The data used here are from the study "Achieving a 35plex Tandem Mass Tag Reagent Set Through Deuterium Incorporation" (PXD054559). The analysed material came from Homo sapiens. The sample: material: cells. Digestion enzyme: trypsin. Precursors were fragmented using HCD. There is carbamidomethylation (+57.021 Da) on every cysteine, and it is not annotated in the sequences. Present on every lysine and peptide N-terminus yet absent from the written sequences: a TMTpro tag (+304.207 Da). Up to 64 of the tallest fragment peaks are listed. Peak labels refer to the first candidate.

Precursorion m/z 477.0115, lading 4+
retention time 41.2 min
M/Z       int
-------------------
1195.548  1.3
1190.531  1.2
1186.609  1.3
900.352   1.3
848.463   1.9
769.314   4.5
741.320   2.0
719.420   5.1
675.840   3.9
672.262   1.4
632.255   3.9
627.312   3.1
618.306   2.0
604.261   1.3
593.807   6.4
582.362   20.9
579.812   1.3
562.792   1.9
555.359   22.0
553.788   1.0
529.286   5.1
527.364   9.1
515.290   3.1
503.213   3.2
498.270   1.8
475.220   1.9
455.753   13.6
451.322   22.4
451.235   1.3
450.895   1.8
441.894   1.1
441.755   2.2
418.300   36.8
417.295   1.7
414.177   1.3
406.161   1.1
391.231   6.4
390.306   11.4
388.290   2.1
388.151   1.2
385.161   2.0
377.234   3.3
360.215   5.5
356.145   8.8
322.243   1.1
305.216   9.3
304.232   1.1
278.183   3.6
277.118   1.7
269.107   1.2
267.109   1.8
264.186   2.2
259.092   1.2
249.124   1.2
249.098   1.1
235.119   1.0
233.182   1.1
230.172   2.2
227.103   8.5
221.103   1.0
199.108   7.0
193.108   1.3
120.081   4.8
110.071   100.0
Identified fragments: 451.322 -> y1+, 582.362 -> y2+, 719.420 -> y3+, 360.215 -> y3++, 848.463 -> y4+, 498.270 -> y5++, 562.792 -> y6++, 627.312 -> y7++, 675.840 -> y8++, 450.895 -> y8+++, 418.300 -> b1+, 555.359 -> b2+, 278.183 -> b2++, 391.231 -> b4++, 455.753 -> b5++, 529.286 -> b6++, 1186.609 -> b7+, 593.807 -> b7++, 441.894 -> b8+++, 553.788 -> y6-H2O++, 618.306 -> y7-H2O++, 390.306 -> a1+, 527.364 -> a2+, 199.108 -> PE-CO internal, 227.103 -> PE internal, 235.119 -> HP internal, 249.098 -> EH-H2O internal, 249.124 -> EF-CO internal, 259.092 -> EE internal, 267.109 -> EH internal, 269.107 -> HM internal, 277.118 -> EF internal, 356.145 -> PEE internal, 388.151 -> EEF-H2O internal, 406.161 -> EEF internal, 414.177 -> FEH internal, 503.213 -> PEEF internal, 632.255 -> PEEFE internal, 769.314 -> PEEFEH internal, 110.071 -> imm. H, 120.081 -> imm. F, 305.216 -> intact tag
Sequence: LHPEEFEHMK
Probability: 99%
Competing matches: none
Modified residues: only the fixed ones
Monoisotopic mass: 1904.0111 Da
Precursor error: +3.0 ppm
Share of listed intensity explained: 90%
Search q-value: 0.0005
Protein: Reticulocalbin-1 (RCN1, Q15293)
Location: 195-204
Species: Homo sapiens
Precursor neutral mass: 1904.017 Da
Termini: one end was not made by the enzyme